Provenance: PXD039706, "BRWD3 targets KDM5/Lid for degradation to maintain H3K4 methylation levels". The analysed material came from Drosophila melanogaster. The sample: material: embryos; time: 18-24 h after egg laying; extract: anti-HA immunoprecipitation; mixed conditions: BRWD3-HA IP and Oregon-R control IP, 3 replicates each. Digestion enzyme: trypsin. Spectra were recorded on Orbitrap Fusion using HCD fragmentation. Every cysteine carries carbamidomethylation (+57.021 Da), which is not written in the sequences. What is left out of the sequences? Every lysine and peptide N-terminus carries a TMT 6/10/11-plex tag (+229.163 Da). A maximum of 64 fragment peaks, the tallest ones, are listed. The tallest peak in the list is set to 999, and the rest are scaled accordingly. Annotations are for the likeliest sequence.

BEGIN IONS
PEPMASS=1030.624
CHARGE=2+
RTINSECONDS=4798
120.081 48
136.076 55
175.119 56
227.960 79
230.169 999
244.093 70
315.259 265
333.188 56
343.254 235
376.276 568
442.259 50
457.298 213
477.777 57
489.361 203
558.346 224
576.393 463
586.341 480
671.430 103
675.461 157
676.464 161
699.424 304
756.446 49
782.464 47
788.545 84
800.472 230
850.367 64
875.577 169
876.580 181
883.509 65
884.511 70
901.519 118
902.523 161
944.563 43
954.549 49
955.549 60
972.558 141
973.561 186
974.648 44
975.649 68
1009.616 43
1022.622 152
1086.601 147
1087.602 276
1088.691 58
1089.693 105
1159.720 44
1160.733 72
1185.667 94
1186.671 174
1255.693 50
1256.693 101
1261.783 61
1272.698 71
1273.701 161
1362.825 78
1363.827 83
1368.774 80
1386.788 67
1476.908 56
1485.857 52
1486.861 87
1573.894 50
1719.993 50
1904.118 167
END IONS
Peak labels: 376.276 = y1 +K, 489.361 = y2 +I, 576.393 = y3 +S, 675.461 = y4 +V, 788.545 = y5 +L, 875.577 = y6 +S, 974.648 = y7 +V, 1088.691 = y8 +N, 1159.720 = y9 +A, 343.254 = b1 +I, 457.298 = b2 +N, 586.341 = b3 +E, 699.424 = b4 +L, 800.472 = b5 +T, 901.519 = b6 +T, 972.558 = b7 +A, 1086.601 = b8 +N, 1185.667 = b9 +V, 1272.698 = b10 +S, 782.464 = b5-H2O, 883.509 = b6-H2O, 954.549 = b7-H2O, 315.259 = a1, 558.346 = a3, 671.430 = a4, 944.563 = a7, 244.093 = int. NE, 230.169 = cleaved tag, 876.580 = y6 M+1, 884.511 = b6-H2O M+1
Leading candidate: INELTTANVSLVSIK [0.99]
Theoretical neutral mass: 2059.2295 Da; Intensity explained: 66%; Backbone bonds with an ion: 14 of 14; From protein: Paramyosin, long form (Prm, P35415); Residues: 643-657; Species: Drosophila melanogaster; Precursor neutral mass: 2059.233 Da